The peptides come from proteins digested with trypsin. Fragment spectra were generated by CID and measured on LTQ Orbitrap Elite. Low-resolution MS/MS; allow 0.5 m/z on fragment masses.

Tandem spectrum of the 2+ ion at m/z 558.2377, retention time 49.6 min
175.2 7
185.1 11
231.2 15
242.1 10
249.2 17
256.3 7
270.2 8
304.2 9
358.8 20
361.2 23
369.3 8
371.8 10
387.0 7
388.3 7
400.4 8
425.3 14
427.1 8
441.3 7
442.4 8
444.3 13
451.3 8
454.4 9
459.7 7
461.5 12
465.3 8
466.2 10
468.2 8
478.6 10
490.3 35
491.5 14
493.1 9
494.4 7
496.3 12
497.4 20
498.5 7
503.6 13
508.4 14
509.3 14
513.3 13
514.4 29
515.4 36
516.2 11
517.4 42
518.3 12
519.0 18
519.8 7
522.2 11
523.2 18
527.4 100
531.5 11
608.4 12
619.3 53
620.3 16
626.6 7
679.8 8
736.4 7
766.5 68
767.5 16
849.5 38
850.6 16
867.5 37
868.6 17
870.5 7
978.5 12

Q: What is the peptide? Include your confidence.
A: M[+15.9949]TTFEEGER
Confidence: 99%

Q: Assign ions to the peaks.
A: y1 at 175.2, b2-H2O at 231.2, b2 at 249.2, y2 at 304.2, y3 at 361.2, y4 at 490.3, y4 13C at 491.5, b4 at 497.4, b4 13C at 498.5, b5-H2O at 608.4, y5 at 619.3, y5 13C at 620.3, y6 at 766.5, y6 13C at 767.5, y7 at 867.5, y7 13C at 868.6

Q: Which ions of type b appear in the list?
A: b2 and b4.

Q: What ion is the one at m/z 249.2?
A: m/z 249.2: b2, the first 2 residues (MT), charge 1+.

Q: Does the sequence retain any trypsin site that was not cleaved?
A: No, none.